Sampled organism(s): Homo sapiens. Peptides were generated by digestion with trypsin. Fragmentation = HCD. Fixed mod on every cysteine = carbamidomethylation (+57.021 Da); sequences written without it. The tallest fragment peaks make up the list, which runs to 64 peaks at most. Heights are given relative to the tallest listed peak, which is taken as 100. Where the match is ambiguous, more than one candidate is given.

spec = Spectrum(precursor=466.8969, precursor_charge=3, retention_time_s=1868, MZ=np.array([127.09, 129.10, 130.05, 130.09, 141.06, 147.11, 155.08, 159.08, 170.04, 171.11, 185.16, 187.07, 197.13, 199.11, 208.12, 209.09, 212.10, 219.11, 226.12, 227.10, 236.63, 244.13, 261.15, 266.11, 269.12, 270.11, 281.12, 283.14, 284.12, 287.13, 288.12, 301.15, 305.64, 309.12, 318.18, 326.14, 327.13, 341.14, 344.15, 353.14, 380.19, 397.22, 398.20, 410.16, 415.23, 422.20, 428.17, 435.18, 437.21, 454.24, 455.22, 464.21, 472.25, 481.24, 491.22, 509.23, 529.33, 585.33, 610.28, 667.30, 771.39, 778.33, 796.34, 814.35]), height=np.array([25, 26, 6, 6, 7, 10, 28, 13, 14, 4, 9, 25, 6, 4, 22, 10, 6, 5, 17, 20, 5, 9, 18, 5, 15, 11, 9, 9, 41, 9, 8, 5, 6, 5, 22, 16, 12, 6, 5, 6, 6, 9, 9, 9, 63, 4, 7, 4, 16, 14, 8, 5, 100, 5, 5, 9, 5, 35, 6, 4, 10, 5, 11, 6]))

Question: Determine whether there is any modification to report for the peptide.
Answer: None.

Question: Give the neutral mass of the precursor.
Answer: The neutral mass is 1397.669 Da, from (m/z − 1.00728) × 3.

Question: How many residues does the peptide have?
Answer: A total of 15 residues.

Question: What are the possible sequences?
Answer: {"GPEGSVTGELGPGNK": 0.99}

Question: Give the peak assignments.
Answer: 147.11 y1, 261.15 y2, 318.18 y3, 415.23 y4, 208.12 y4(2+), 472.25 y5, 236.63 y5(2+), 585.33 y6, 771.39 y8, 155.08 b2, 284.12 b3, 341.14 b4, 428.17 b5, 814.35 b9, 129.10 y1-H2O, 130.09 y1-NH3, 244.13 y2-NH3, 301.15 y3-NH3, 397.22 y4-H2O, 398.20 y4-NH3, 455.22 y5-NH3, 266.11 b3-H2O, 410.16 b5-H2O, 509.23 b6-H2O, 610.28 b7-H2O, 667.30 b8-H2O, 796.34 b9-H2O, 127.09 a2, 141.06 internal-TG-H2O, 159.08 internal-TG, 171.11 internal-LG, 187.07 internal-EG, 199.11 internal-PE-CO, 209.09 internal-PE-H2O, 212.10 internal-GPG, 227.10 internal-PE, 269.12 internal-PGN, 270.11 internal-TGE-H2O, 288.12 internal-TGE, 326.14 internal-GPGN

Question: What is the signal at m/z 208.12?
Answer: It is y4(2+) at m/z 208.12: the last 4 residues (PGNK), charge 2+.

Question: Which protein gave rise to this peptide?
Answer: Alpha-1,4-N-acetylglucosaminyltransferase (A4GNT, Q9UNA3), residues 326 to 340.

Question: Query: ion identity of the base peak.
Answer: The ion at m/z 472.25 is y5, corresponding to the last 5 residues (GPGNK), charge 1+.